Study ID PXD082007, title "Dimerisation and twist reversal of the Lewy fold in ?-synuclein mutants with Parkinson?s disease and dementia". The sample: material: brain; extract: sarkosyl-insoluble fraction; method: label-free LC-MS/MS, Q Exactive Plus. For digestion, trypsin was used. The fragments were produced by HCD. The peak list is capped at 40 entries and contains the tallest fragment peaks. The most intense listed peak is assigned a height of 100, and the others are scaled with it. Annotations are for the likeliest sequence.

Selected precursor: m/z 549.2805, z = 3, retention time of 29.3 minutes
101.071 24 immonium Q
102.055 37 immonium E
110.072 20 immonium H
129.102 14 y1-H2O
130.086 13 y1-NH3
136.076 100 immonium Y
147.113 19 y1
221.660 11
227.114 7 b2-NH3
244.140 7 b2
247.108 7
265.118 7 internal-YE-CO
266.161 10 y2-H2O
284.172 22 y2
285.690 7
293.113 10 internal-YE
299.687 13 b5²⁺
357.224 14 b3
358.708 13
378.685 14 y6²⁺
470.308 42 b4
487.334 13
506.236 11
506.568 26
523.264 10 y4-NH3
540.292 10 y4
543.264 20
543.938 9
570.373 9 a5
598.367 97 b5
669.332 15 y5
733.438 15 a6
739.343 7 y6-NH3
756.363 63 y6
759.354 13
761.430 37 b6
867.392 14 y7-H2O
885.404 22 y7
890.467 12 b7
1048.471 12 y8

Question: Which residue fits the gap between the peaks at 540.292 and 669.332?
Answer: Gap of 129.040 observed, consistent with residue mass 129.043 for glutamate (E).

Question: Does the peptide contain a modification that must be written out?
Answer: No, none.

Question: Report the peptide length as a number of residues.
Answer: The peptide has 13 residues.

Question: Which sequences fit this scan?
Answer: SRILQYESEQQHK (99%)

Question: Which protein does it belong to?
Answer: Sorbin and SH3 domain-containing protein 2 (SORBS2, O94875), residues 475 to 487.